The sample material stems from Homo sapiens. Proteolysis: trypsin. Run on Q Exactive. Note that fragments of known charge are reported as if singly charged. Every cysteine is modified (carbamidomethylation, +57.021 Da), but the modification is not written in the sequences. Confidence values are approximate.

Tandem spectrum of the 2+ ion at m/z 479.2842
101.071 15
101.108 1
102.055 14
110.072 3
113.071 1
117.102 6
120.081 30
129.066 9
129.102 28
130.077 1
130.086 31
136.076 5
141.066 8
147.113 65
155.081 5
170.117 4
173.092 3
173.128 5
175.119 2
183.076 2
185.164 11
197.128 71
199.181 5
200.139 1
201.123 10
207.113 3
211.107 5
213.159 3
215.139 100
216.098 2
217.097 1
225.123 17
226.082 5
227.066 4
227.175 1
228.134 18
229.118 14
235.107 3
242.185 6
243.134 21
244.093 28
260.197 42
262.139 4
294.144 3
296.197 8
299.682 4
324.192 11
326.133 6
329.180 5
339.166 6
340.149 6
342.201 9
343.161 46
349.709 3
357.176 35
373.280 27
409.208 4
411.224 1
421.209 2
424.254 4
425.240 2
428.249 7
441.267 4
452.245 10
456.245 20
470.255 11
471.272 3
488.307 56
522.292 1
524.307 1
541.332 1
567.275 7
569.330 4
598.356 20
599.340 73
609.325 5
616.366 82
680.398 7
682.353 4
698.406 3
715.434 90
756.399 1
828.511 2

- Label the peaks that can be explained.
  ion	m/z
immonium Q	101.071
immonium K	101.108
a(1)	102.055
y(1)-H2O	129.102
y(1)-NH3	130.086
y(1)	147.113
int LV-CO	185.164
int LL-CO	199.181
int VQ-CO	200.139
int DL-CO	201.123
int LV	213.159
a(2)	215.139
int QD-CO	216.098
b(2)-H2O	225.123
int LL	227.175
int VQ	228.134
int DL	229.118
y(2)-H2O	242.185
b(2)	243.134
int QD	244.093
y(2)	260.197
y(5)-H2O++	299.682
b(3)-H2O	324.192
b(3)	342.201
int VQD	343.161
y(6)-NH3++	349.709
int QDL	357.176
y(3)	373.280
b(4)-H2O	452.245
int LVQD	456.245
b(4)	470.255
y(4)	488.307
b(5)-H2O	567.275
y(5)-H2O	598.356
y(5)-NH3	599.340
y(5)	616.366
y(6)-NH3	698.406
y(6)	715.434
y(7)	828.511

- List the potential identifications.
  ELVQDLLK [99%]

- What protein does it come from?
  Protein transport protein Sec24A (SEC24A, O95486), residues 593 to 600.

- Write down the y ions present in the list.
  y1, y2, y3, y4, y5, y6 and y7.

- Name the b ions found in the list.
  b2, b3 and b4.